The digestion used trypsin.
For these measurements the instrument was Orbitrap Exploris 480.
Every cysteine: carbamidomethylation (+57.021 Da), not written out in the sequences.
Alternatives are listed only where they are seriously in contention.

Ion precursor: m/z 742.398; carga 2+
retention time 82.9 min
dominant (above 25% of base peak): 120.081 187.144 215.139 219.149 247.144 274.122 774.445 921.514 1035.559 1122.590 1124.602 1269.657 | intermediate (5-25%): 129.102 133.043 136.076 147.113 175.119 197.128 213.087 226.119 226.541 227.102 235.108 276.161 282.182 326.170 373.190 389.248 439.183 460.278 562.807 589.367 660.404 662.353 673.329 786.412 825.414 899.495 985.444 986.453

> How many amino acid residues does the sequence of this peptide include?
Peptide length = 13 residues.

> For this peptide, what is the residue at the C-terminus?
Arginine, written R.

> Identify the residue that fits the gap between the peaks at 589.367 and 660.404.
With a residue mass of 71.037, alanine (A) matches the gap of 71.037.

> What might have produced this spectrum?
- TLFSNFNATVLTR, probability 99%

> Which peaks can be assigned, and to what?
187.14 = a2 | 120.08 = immonium F | 215.14 = b2 | 1122.59 = y10 | 1269.66 = y11 | 774.45 = y7 | 921.51 = y8 | 1035.56 = y9 | 660.40 = y6 | 589.37 = y5 | 389.25 = y3 | 175.12 = y1 | 235.11 = int FS | 197.13 = b2-H2O
Likely co-fragmented peptide: VFLPQLLQESGPR (2+, m/z 742.42): 247.14 = b2 | 673.33 = y6 | 786.41 = y7 | 899.50 = y8 | 1124.60 = y10